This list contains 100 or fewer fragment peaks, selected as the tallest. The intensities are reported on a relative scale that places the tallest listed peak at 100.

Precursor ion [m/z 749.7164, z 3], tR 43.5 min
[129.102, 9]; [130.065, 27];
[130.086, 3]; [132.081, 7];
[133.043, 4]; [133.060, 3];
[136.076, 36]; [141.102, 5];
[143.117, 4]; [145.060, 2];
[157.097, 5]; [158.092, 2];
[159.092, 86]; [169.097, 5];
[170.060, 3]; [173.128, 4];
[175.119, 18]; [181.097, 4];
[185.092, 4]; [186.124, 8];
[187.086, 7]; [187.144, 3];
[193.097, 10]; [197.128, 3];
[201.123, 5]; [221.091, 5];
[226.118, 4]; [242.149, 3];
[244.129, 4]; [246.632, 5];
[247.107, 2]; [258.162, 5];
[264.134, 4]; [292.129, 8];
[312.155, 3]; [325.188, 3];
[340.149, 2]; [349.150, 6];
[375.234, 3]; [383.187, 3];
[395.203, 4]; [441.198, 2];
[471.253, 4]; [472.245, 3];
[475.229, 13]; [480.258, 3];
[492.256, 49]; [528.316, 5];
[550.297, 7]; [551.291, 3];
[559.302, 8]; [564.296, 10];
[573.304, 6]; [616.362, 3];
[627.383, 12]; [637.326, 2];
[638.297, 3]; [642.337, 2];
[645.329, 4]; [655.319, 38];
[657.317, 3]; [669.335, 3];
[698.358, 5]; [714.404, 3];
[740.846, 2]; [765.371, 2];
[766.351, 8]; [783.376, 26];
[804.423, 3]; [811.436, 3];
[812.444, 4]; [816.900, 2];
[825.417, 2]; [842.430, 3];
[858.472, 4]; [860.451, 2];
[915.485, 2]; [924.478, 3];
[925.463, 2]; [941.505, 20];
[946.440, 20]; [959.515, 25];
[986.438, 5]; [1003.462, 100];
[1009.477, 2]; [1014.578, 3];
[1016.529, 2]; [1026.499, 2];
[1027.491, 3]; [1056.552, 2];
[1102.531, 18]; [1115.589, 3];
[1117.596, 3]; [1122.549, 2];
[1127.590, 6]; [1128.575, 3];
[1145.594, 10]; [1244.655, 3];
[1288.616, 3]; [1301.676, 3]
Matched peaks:
y(1) +R	175.119
y(3) +GY	395.203
y(4) +P	492.256
y(4)^2	246.632
y(5) +Y	655.319
y(6) +Q	783.376
y(7) +Y	946.440
y(8) +G	1003.462
y(9) +V	1102.531
y(10) +W	1288.616
b(2) +VG	157.097
b(3) +S	244.129
b(5) +VK[Carbamidomethyl]	528.316
b(6) +V	627.383
b(9) +SSG	858.472
b(10) +T	959.515
b(10)^2	480.258
b(11) +W	1145.594
b(11)^2	573.304
b(12) +V	1244.655
b(13) +G	1301.676
y(1)-NH3	158.092
y(4)-NH3	475.229
y(5)-NH3	638.297
y(6)-NH3	766.351
y(8)-NH3	986.438
b(3)-H2O	226.118
b(4)-H2O	325.188
b(10)-H2O	941.505
b(10)-H2O^2	471.253
b(11)-H2O	1127.590
b(11)-NH3	1128.575
b(11)-H2O^2	564.296
b(13)-H2O^2	642.337
a(2)	129.102
a(11)	1117.596
int(GS)	145.060
int(GY-CO)	193.097
int(GY)	221.091
int(YQ-CO)	264.134
int(YQ)	292.129
int(GYQ)	349.150
immonium Y	136.076
immonium W	159.092
Putative IDs: {"VGSVK[Carbamidomethyl]VSSGTWVGYQYPGYR": 0.75, "anything else": 0.25}

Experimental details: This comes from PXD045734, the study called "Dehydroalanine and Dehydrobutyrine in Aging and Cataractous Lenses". Sampled organism(s): Homo sapiens. The sample: material: lens fiber cells; extract: urea-insoluble fraction; lens region: inner nucleus. Proteins were digested with trypsin. Measured on Q Exactive (HCD).